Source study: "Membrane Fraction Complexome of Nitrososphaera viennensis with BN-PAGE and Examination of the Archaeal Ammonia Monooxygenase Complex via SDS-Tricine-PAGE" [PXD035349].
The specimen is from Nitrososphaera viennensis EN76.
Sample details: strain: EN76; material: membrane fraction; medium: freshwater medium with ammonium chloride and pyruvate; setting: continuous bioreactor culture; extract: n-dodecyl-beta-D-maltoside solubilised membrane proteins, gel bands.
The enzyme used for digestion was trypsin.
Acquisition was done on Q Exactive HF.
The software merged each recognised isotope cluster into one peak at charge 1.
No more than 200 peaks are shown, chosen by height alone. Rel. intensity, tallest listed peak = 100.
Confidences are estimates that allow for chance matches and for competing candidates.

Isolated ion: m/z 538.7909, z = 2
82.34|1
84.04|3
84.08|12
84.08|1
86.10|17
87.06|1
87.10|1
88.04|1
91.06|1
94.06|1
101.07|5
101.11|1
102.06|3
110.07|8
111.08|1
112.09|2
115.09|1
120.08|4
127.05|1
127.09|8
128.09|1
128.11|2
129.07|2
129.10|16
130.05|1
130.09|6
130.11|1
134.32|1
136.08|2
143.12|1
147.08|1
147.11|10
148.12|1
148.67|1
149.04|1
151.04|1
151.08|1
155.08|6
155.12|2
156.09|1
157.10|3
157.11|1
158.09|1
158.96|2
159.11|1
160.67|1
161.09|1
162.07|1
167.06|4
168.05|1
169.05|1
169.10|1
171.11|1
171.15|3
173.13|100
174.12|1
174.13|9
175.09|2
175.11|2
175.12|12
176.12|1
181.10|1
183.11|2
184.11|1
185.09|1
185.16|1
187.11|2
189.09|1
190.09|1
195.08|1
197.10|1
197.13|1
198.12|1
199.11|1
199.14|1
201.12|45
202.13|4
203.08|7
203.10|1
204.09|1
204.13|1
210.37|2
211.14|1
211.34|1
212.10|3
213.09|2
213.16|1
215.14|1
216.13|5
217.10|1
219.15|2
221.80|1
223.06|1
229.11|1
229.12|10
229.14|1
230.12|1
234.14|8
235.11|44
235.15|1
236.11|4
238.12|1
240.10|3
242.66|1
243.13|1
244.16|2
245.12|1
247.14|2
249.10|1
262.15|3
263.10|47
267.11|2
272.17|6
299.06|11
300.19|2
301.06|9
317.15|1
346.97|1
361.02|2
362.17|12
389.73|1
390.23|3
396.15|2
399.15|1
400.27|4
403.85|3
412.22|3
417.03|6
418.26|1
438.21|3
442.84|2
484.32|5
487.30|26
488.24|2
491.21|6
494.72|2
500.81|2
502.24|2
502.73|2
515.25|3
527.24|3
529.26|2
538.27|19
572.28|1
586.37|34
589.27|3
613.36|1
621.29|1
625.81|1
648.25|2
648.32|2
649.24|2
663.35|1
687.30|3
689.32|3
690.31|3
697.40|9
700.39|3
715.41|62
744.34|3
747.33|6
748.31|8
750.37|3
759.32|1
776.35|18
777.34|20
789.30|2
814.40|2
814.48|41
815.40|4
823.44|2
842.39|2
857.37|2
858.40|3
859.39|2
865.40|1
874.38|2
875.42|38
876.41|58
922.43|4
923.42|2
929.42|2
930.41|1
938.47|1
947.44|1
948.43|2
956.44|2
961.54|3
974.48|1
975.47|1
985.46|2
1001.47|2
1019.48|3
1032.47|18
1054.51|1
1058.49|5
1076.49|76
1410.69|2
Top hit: DFVEVSKPR (confident)
Modifications: none; Molecular formula: C48H77N13O15; Error: +1.0 ppm; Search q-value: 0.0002; Source protein: Protoheme IX farnesyltransferase (ctaB-1, A0A060HMV6); Organism: Nitrososphaera viennensis; Precursor neutral mass: 1075.567 Da; Residues the ladder does not order: none
Peak assignments: y6 (715.41), b2 (263.10), a2 (235.11), y7 (814.48), y5 (586.37), y4 (487.30), imm(K-NH3) (84.08), y1 (175.12), b3 (362.17), y6-H2O (697.40), y2 (272.17), b4 (491.21), y3 (400.27), imm(F) (120.08), a2+i (236.11), y8 (961.54), imm(E-H2O) (84.04), imm(E) (102.06), imm(R-NH3) (112.09), imm(K) (101.11), y1-NH3 (158.09), y1-H2O (157.11), a1 (88.04), y1+i (176.12)